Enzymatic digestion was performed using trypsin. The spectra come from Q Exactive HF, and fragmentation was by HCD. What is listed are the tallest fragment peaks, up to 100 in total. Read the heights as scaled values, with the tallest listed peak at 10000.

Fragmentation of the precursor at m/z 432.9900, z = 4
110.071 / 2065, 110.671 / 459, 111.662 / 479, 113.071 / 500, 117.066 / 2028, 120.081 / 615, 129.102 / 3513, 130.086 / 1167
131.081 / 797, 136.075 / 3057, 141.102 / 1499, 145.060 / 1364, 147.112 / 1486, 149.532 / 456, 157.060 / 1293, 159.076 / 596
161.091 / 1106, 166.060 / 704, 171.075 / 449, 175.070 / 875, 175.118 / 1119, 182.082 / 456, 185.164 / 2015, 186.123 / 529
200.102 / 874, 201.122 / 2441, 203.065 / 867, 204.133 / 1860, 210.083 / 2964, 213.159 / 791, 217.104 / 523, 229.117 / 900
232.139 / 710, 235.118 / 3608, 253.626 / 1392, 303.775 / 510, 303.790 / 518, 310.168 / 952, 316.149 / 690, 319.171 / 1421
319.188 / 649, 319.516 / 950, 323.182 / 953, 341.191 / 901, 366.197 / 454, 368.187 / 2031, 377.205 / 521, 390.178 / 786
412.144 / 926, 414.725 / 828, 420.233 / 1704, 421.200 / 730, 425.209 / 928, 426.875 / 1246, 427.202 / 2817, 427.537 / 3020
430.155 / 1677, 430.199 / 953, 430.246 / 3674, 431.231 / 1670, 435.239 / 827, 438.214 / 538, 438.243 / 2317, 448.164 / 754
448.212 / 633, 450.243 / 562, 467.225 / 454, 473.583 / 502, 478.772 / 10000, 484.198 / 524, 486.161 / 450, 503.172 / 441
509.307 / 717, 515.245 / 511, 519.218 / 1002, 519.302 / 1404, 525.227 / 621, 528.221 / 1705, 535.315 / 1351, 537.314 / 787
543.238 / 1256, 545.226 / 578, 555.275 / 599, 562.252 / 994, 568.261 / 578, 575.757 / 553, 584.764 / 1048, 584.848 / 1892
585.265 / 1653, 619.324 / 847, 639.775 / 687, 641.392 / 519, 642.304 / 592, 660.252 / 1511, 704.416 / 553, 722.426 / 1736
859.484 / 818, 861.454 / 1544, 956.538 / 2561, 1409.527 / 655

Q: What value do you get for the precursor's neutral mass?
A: 1727.931 Da, the result of (m/z minus 1.00728) times 4.

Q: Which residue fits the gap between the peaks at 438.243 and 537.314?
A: Between the peaks lies a gap of 99.071, matching valine (V), for which the residue mass is 99.068.

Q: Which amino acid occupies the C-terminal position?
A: Lysine (K)

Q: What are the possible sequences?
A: SGTSDIVLPHK[Carbamidomethyl]VPHGK
Estimated confidence: 90%

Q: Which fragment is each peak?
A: 478.772 -> y8++; 430.246 -> y7++; 129.102 -> y1-H2O; 956.538 -> y8; 438.243 -> y4; 110.071 -> H immonium; 117.066 -> a2; 584.848 -> y10++; 204.133 -> y2; 722.426 -> y6; 420.233 -> y4-H2O; 430.155 -> b5-H2O; 147.112 -> y1; 519.302 -> internal PHK[Carbamidomethyl]V; 145.060 -> b2; 535.315 -> y9++; 543.238 -> b6-H2O; 130.086 -> y1-NH3; 323.182 -> y3-H2O; 319.516 -> y8+++; 341.191 -> y3; 859.484 -> y7; 537.314 -> y5; 448.164 -> b5; 316.149 -> internal SDI; 642.304 -> b7-H2O; 186.123 -> y2-H2O; 641.392 -> y11++

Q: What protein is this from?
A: DELTA-actitoxin-Ate1a (P61915, Actinia tenebrosa), residues 89 to 104.